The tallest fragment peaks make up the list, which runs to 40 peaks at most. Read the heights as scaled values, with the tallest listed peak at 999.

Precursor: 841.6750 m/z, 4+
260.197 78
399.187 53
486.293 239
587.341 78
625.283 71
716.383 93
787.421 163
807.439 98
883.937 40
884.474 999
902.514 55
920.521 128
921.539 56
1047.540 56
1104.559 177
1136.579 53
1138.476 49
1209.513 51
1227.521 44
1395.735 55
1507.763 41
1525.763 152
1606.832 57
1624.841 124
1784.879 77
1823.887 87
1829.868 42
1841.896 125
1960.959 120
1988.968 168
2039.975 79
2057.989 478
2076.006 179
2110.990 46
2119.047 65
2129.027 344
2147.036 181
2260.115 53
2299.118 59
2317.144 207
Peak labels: 260.197 [y(2) +IK], 486.293 [y(4) +PE], 587.341 [y(5) +T], 716.383 [y(6) +E], 787.421 [y(7) +A], 884.474 [y(8) +P], 1047.540 [y(9) +Y], 1104.559 [y(10) +G], 807.439 [b(7)], 920.521 [b(8) +I], 1624.841 [b(14)], 1784.879 [b(15) +C[+57.0215]], 1841.896 [b(16) +G], 1988.968 [b(17) +F], 2076.006 [b(18) +S], 2147.036 [b(19) +A], 2260.115 [b(20) +L], 2317.144 [b(21) +G], 902.514 [b(8)-H2O], 1507.763 [b(13)-H2O], 1606.832 [b(14)-H2O], 883.937 [b(15)-H2O^2+], 1823.887 [b(16)-H2O], 2057.989 [b(18)-H2O], 2129.027 [b(19)-H2O], 2299.118 [b(21)-H2O], 2119.047 [a(19)], 399.187 [internal PAET], 625.283 [internal PAETPE]
Suggested sequence: EVLNTLHIPQNHEVC[+57.0215]GFSALGYPAETPEIK (prob. 0.99)
Modified residues: carbamidomethylation on C15 | Molecular formula: C150H231N39O47S | Explained intensity: 86% | Precursor neutral mass: 3362.671 Da

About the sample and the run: Sample conditions: organism: Treponema phagedenis; material: cell pellet. Cleaved with trypsin. Data acquired on Q Exactive.